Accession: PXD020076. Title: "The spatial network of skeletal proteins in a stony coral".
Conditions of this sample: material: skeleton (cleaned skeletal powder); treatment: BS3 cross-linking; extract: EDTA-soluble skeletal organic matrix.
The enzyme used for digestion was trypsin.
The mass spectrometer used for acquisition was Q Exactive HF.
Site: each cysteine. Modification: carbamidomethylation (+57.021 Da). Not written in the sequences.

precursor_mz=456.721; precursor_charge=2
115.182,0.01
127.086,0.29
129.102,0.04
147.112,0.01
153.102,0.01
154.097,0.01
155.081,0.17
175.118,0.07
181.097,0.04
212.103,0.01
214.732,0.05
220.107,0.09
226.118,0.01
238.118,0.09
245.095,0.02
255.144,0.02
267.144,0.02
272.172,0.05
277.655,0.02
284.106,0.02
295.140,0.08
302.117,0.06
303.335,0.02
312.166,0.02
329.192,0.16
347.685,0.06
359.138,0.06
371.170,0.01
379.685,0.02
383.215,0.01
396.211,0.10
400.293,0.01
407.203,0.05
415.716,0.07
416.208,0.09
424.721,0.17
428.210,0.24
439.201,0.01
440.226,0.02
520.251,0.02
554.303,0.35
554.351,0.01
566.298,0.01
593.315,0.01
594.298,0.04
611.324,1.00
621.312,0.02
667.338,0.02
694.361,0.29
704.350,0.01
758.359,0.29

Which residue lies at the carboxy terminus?
It is arginine (R).

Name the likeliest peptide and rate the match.
GPM(+15.99)GPQGPR
How sure: 99%

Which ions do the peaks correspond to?
127.086 is a2, 155.081 is b2, 175.118 is y1, 226.118 is internal PQ, 238.118 is b3-CH4SO, 245.095 is internal PM(+15.99), 255.144 is y2-NH3, 272.172 is y2, 277.655 is y5 2+, 284.106 is b3-H2O, 295.140 is b4-CH4SO, 302.117 is b3, 312.166 is y3-NH3, 329.192 is y3, 347.685 is y7-CH4SO 2+, 359.138 is b4, 371.170 is y7-NH3 2+, 379.685 is y7 2+, 396.211 is y8-CH4SO 2+, 424.721 is precursor-CH4SO 2+, 428.210 is y8 2+, 440.226 is y4-NH3, 520.251 is b6-CH4SO, 554.303 is y5, 594.298 is y6-NH3, 611.324 is y6, 694.361 is y7-CH4SO, 758.359 is y7

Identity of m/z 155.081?
The ion b2 accounts for m/z 155.081: the first 2 residues (GP), charge 1+.